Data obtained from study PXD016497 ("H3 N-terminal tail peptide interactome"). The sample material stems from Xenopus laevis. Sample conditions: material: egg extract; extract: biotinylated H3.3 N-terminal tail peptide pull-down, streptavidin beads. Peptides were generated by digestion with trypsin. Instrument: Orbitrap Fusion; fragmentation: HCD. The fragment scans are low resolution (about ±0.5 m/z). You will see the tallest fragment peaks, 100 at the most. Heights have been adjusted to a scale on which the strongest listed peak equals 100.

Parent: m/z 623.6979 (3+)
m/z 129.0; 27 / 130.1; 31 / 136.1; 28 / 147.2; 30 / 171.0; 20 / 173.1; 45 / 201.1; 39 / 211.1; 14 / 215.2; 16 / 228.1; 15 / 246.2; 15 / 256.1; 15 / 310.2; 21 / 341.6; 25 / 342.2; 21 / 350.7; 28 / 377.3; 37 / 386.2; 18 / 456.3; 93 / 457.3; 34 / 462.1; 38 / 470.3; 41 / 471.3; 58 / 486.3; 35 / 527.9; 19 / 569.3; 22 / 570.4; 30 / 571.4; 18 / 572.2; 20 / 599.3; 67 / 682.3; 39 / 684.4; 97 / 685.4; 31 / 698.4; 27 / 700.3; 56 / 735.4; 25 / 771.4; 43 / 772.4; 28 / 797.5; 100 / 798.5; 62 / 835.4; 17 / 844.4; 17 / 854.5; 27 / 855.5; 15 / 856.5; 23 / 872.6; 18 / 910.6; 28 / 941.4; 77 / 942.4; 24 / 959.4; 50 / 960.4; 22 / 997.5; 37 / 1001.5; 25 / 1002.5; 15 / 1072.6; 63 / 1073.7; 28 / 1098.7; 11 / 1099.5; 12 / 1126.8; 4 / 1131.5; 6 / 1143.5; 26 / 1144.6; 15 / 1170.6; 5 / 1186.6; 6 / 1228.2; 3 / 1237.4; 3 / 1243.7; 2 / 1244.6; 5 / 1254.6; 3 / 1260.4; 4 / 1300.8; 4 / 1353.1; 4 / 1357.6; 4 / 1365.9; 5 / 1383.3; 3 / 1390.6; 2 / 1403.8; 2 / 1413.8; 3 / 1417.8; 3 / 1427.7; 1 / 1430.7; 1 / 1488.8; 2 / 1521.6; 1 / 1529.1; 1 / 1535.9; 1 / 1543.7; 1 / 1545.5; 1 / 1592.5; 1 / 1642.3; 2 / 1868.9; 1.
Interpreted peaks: 129.0 is a(1)+ or y(1)-H2O+ | 147.2 is y(1)+ | 228.1 is y(2)-H2O+ | 246.2 is y(2)+ | 342.2 is y(3)-NH3+ | 350.7 is b(6)++ | 386.2 is b(7)++ | 456.3 is y(4)+ | 457.3 is y(4)+ M+1 | 471.3 is b(9)-H2O++ | 486.3 is b(4)+ | 527.9 is b(10)-H2O++ | 570.4 is y(5)+ | 599.3 is b(5)+ | 682.3 is b(6)-H2O+ | 684.4 is y(6)+ | 685.4 is y(6)+ M+1 | 698.4 is b(13)-H2O++ | 700.3 is b(6)+ | 771.4 is b(7)+ | 772.4 is b(7)+ M+1 | 797.5 is y(7)+ | 798.5 is y(7)+ M+1 | 854.5 is b(8)-H2O+ | 855.5 is b(8)-H2O+ M+1 | 872.6 is b(8)+ | 910.6 is y(8)+ | 959.4 is b(9)+ | 960.4 is b(9)+ M+1 | 997.5 is y(9)+ | 1072.6 is b(10)+ | 1073.7 is b(10)+ M+1 | 1098.7 is y(10)+ | 1413.8 is b(13)+
Shortlist:
1. RESILTATSILNNPLVK (99%)
Mods: none
Monoisotopic mass: 1868.0731 Da
Precursor mass error: -0.7 ppm
Intensity explained: 62%
Order not shown by the fragments: R1-I4, P14-L15